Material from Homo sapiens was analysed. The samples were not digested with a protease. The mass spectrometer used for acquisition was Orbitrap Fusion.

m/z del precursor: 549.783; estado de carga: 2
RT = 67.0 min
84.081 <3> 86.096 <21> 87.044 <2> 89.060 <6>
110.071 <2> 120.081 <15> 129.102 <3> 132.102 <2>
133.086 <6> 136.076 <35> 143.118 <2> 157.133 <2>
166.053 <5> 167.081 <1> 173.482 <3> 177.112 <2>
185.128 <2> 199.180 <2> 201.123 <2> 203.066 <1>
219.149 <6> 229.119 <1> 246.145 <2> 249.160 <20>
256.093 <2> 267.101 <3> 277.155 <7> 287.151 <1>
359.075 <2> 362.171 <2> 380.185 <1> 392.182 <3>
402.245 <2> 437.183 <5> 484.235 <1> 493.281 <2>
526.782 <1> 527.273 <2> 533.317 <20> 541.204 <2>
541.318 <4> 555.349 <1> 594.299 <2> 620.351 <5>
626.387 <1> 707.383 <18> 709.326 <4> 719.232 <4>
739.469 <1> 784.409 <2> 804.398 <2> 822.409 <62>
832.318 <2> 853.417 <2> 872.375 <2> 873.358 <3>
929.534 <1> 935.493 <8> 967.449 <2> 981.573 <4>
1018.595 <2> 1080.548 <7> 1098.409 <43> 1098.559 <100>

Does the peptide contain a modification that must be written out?
No.

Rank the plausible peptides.
YLDSAFRNI (almost certain)

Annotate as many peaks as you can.
L/I immonium (86.096), F immonium (120.081), y1 (132.102), Y immonium (136.076), internal-DS (203.066), y2-NH3 (229.119), y2 (246.145), a2 (249.160), b2 (277.155), b3 (392.182), y3 (402.245), b8^2 (484.235), y5 (620.351), y6 (707.383), y7-H2O (804.398), y7 (822.409), b7 (853.417), y8 (935.493), parent (1098.559)